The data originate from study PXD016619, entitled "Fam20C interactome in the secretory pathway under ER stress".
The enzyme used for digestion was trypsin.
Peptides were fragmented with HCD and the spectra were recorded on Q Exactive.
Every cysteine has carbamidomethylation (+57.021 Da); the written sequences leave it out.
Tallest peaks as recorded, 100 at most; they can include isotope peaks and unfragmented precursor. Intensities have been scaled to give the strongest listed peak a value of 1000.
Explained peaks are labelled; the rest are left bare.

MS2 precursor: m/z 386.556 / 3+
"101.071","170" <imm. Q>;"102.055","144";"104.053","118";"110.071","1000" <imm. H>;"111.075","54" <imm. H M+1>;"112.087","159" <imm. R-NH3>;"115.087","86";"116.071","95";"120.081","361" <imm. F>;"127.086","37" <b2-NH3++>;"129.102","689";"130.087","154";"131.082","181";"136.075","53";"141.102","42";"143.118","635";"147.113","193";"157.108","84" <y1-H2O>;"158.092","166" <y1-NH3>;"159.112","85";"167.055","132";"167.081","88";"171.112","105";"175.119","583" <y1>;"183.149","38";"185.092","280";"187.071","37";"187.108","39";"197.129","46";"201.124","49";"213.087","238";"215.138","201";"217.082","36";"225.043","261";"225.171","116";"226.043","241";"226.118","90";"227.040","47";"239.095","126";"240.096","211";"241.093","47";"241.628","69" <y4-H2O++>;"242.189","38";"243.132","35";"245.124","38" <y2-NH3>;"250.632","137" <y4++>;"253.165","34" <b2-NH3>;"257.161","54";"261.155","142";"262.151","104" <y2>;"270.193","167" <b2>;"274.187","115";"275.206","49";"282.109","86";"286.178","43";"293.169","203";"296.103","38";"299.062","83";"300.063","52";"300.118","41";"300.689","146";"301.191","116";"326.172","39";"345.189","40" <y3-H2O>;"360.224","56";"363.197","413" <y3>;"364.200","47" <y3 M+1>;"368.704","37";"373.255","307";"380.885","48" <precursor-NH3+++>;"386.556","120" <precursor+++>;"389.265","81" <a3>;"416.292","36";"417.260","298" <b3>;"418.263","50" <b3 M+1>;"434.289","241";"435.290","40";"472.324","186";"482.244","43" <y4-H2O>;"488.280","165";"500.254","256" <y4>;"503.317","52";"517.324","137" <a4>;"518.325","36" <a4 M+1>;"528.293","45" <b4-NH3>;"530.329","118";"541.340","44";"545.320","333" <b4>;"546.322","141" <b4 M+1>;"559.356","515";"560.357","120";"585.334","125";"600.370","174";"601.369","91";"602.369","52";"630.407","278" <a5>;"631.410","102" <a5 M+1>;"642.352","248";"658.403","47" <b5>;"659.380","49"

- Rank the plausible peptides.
  RIFQIHTSR
How sure: high, 99%

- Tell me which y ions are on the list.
  y1, y2, y3 and y4.

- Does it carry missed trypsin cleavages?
  The chain stayed uncut after R1, which makes 1.

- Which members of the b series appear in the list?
  b2, b3, b4 and b5.